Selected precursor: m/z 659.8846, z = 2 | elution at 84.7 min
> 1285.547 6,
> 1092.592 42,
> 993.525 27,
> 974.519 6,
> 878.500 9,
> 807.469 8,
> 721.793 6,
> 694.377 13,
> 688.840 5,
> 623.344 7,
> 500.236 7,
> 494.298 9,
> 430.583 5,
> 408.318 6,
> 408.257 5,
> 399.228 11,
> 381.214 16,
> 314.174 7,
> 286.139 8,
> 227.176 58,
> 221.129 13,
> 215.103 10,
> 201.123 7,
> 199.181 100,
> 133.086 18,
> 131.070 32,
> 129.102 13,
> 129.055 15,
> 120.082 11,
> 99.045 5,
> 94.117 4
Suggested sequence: LIVDAIAELYAK
Estimated confidence: firm
PTMs: none | Molecular formula: C62H103N13O18 | Calculated monoisotopic mass: 1317.7544 Da | Bonds covered: 8 of 11 | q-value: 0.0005 | Source protein: Chromatin remodeling protein (PF3D7_1104200, Q8IIW0) | Taxon: Plasmodium falciparum | Measured neutral mass: 1317.755 Da | Residues whose order the peaks leave open: Y10-K12
Fragment matches: 129.102 y1-H2O | 199.181 a2 | 201.123 y2-NH3 | 215.103 internal-VD | 227.176 b2 | 286.139 internal-VDA | 314.174 internal-IAE | 381.214 y3 | 494.298 y4 | 623.344 y5 | 694.377 y6 | 807.469 y7 | 878.500 y8 | 993.525 y9 | 1092.592 y10

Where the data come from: Derived from Plasmodium falciparum 3D7. The study identifies proteins associated with var virulence gene regulatory elements in Plasmodium falciparum by targeting a tagged, catalytically inactive Cas9 to var promoters or introns, cross-linking, and immunoprecipitating chromatin for label-free proteomics. A non-targeted dCas9 strain served as background control, with replicate immunoprecipitations per strain. Conditions of this sample: strain: 3D7. The digestion used trypsin. MS instrument: Q Exactive HF-X | fragmentation: HCD.